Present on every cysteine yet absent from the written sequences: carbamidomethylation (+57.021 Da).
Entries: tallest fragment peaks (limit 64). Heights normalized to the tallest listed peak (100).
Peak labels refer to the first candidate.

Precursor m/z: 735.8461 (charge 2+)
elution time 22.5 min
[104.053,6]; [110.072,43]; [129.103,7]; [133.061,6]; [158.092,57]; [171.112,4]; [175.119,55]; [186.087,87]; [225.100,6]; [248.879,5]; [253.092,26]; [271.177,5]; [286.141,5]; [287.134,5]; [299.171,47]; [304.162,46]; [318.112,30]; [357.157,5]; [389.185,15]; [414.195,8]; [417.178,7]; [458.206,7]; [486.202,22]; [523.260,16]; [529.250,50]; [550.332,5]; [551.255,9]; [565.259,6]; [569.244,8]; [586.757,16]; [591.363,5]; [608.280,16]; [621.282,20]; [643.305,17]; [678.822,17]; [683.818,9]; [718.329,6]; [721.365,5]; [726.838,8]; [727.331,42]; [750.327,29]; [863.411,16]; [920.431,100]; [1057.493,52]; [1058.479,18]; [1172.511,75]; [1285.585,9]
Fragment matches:
- y_1, 175.119
- y_2, 304.162
- y_5, 621.282
- y_6, 750.327
- y_7, 863.411
- y_8, 920.431
- y_9, 1057.493
- y_9 2+, 529.250
- y_10, 1172.511
- y_10 2+, 586.757
- y_11, 1285.585
- y_11 2+, 643.305
- y_12 2+, 678.822
- b_2, 186.087
- b_3, 299.171
- b_4, 414.195
- b_5, 551.255
- b_6, 608.280
- b_7, 721.365
- y_2-NH3, 287.134
- a_2, 158.092
- a_3, 271.177
- a_5, 523.260
- parent-H2O 2+, 726.838
- parent-NH3 2+, 727.331
- internal-GL, 171.112
- internal-DH-CO, 225.100
- internal-DH, 253.092
- imm H, 110.072
Rank 1: NAIDHGLESTEER [99%]
Modified residues: none | Calculated mass: 1469.6746 Da | Precursor mass error: +2.0 ppm | Intensity explained: 84% | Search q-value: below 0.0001 | Organism: Myxococcus xanthus | Observed mass: 1469.678 Da | Order taken from the database: S9-E11

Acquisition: Sample: Myxococcus xanthus DK 1622. Recorded for this sample: strain: DK1622 derivative. The digestion used trypsin. Measurements were performed with Q Exactive as the instrument.